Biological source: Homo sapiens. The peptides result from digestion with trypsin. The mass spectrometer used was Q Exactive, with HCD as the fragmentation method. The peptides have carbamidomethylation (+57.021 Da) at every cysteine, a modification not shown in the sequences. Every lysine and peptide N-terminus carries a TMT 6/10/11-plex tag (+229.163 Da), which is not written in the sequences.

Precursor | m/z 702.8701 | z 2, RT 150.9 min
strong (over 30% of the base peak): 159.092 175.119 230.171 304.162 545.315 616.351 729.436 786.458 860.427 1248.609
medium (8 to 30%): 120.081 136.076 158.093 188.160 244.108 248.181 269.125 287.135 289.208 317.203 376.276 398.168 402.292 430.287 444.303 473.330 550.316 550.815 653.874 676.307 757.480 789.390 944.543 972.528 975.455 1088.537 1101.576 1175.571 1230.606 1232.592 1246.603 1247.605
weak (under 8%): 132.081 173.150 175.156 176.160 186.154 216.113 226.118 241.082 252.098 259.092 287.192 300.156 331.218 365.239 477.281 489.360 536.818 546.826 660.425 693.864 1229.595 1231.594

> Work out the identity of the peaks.
175.119 y1
304.162 y2
676.307 y5
789.390 y6
860.427 y7
975.455 y8
1088.537 y9
317.203 b1
430.287 b2
545.315 b3
616.351 b4
729.436 b5
786.458 b6
972.528 b7
1101.576 b8
158.093 y1-NH3
287.135 y2-NH3
289.208 a1
402.292 a2
944.543 a7
693.864 precursor-H2O++
216.113 internal GW-CO
241.082 internal EE-H2O
244.108 internal GW
259.092 internal EE
300.156 internal LDA
159.092 immonium W
230.171 whole tag

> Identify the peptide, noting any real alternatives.
SLDALGWEER
Confidence: very strong

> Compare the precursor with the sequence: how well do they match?
Using the theoretical m/z of 702.8697, one obtains an error of +0.6 ppm.

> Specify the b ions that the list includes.
b1, b2, b3, b4, b5, b6, b7 and b8.

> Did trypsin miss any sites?
Missed cleavages: none.

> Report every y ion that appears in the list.
y1, y2, y5, y6, y7, y8 and y9.